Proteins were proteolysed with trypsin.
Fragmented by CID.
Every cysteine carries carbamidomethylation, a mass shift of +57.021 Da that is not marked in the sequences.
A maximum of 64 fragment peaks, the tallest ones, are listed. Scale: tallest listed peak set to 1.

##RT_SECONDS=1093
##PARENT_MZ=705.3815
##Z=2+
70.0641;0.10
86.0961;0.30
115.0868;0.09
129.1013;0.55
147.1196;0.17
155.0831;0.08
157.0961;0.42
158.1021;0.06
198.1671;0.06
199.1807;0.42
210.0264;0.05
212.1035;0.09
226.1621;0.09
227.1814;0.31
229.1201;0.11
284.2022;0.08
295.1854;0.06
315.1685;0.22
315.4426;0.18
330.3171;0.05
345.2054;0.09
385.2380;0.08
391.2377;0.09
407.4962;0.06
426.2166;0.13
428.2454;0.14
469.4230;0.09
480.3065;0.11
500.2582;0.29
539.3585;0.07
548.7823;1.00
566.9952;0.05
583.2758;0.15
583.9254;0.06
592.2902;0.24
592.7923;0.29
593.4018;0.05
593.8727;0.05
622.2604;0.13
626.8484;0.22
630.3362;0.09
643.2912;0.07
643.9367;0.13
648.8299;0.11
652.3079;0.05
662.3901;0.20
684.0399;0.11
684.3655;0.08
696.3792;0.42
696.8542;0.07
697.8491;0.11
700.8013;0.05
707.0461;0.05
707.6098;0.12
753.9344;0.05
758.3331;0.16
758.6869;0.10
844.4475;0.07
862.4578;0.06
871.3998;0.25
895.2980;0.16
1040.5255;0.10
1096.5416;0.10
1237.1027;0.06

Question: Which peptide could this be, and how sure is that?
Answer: LLSPKLDSMSYR
Estimated probability: 0.98

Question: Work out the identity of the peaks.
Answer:
m/z 548.7823: y9 2+
m/z 199.1807: a2
m/z 696.3792: precursor-H2O 2+
m/z 86.0961: immonium L/I
m/z 500.2582: y8 2+
m/z 592.7923: y10 2+ M+1
m/z 871.3998: y7
m/z 592.2902: y10 2+
m/z 583.2758: y10-H2O 2+
m/z 648.8299: y11 2+
m/z 70.0641: immonium P
m/z 1096.5416: y9
m/z 696.8542: precursor-NH3 2+
m/z 643.2912: y5
m/z 539.3585: b5